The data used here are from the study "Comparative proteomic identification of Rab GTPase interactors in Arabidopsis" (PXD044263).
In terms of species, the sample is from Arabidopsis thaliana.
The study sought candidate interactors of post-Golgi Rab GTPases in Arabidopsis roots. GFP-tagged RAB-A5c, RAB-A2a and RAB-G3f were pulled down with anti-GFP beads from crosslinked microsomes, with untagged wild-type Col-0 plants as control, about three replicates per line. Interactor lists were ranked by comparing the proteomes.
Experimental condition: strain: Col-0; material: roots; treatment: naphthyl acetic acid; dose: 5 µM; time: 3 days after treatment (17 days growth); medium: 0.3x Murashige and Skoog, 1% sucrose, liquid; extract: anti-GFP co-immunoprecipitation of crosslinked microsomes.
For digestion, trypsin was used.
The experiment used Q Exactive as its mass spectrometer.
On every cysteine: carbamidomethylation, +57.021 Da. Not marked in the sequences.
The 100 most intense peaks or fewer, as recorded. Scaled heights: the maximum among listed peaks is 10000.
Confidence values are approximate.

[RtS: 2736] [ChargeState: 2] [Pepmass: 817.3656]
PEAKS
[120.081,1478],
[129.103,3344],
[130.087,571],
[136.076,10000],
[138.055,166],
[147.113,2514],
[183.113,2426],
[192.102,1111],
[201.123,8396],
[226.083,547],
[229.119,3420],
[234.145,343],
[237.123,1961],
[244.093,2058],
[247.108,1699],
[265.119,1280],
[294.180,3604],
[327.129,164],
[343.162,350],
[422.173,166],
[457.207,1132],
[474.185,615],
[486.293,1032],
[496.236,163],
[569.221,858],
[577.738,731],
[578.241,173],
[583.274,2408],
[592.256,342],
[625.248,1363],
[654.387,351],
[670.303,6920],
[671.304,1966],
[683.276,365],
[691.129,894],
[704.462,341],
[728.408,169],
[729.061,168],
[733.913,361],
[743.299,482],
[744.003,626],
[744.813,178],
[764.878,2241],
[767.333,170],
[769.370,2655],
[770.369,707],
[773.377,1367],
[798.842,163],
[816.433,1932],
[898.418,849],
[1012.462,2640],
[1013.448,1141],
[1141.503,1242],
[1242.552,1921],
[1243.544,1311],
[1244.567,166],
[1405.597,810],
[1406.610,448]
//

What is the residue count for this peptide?
14 residues.

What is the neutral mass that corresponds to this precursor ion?
Taking the proton mass 1.00728 off the m/z and then multiplying by 2 gives 1632.717 Da.

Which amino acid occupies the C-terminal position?
Lysine (K)

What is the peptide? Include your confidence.
- EVYTENEVSSSDFK: 99%

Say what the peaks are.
[(147.113, "y1"), (294.180, "y2"), (496.236, "y4"), (583.274, "y5"), (670.303, "y6"), (769.370, "y7"), (898.418, "y8"), (1012.462, "y9"), (1141.503, "y10"), (1242.552, "y11"), (1405.597, "y12"), (229.119, "b2"), (129.103, "y1-H2O"), (130.087, "y1-NH3"), (201.123, "a2"), (226.083, "int. EN-H2O"), (237.123, "int. YT-CO"), (244.093, "int. EN"), (247.108, "int. YT-H2O"), (265.119, "int. YT"), (343.162, "int. NEV"), (474.185, "int. TENE"), (120.081, "immonium F"), (136.076, "immonium Y"), (671.304, "y6 isotope"), (770.369, "y7 isotope"), (1406.610, "y12 isotope")]